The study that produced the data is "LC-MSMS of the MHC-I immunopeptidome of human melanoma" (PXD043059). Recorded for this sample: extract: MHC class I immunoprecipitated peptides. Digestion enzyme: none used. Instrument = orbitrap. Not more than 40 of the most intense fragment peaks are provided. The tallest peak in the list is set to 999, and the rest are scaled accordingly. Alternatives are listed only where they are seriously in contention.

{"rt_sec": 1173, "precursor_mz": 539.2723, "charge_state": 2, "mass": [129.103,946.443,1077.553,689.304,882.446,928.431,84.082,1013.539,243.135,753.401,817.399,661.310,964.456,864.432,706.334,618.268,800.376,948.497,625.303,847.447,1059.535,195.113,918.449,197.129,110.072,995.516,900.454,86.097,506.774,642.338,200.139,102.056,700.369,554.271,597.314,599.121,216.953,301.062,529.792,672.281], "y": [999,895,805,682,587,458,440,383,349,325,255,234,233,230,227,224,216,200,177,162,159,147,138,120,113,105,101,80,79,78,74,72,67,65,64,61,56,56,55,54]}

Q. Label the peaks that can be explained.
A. 84.082 -> imm. K-NH3, 86.097 -> imm. L/I, 102.056 -> imm. E, 243.135 -> y2-H2O, 554.271 -> b5-CH4SO, 618.268 -> b5, 625.303 -> b6-CH4SO, 661.310 -> a6, 672.281 -> b6-NH3, 689.304 -> b6, 753.401 -> b7-CH4SO, 800.376 -> b7-NH3, 817.399 -> b7, 882.446 -> b8-CH4SO, 918.449 -> a8, 928.431 -> b8-H2O, 946.443 -> b8

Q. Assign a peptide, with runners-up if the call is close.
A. REM(ox)ANAKEI (0.98)

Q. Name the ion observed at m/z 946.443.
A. mz=946.443; ion=b8; description=the first 8 residues (REMANAKE), charge 1+

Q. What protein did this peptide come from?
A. Tartrate-resistant acid phosphatase type 5 (ACP5, P13686), residues 46 to 54.

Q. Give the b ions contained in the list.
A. b5, b6, b7 and b8.

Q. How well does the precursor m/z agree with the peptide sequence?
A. The expected m/z is 539.2715, making the error +1.5 ppm.